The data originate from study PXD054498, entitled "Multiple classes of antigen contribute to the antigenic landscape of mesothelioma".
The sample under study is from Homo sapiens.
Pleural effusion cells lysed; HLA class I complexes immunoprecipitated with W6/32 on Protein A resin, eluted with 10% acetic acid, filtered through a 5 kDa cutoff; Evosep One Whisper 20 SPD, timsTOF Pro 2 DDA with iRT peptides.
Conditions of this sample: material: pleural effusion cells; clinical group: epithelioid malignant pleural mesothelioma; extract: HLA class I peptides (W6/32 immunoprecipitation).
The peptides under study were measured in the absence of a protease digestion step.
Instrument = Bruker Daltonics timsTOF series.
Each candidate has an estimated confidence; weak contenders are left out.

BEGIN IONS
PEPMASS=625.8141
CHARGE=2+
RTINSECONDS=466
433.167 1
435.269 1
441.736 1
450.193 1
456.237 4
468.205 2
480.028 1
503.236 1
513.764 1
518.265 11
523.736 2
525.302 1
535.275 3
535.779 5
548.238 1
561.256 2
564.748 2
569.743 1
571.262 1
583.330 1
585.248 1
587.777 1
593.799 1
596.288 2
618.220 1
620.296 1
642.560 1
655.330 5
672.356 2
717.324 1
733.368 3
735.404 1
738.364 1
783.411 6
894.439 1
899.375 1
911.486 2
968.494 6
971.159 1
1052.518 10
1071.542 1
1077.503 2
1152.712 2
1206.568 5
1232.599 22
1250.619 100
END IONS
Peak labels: y4 468.205, y5 596.288, y6 733.368, b4 518.265, b5 655.330, b6 783.411, b7 911.486, b7²⁺ 456.237, b8 968.494, b9²⁺ 535.275, y4-H2O 450.193, y9-NH3 1077.503, b7-NH3 894.439, b9-NH3 1052.518, parent 1250.619
Top hit: RVFDHKQGTY, high
Modifications: none
Molecular formula: C56H83N17O16
Error: -5.4 ppm
Matched intensity: 70%
Backbone bonds with an ion: 6 of 9
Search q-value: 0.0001
Neutral mass: 1249.614 Da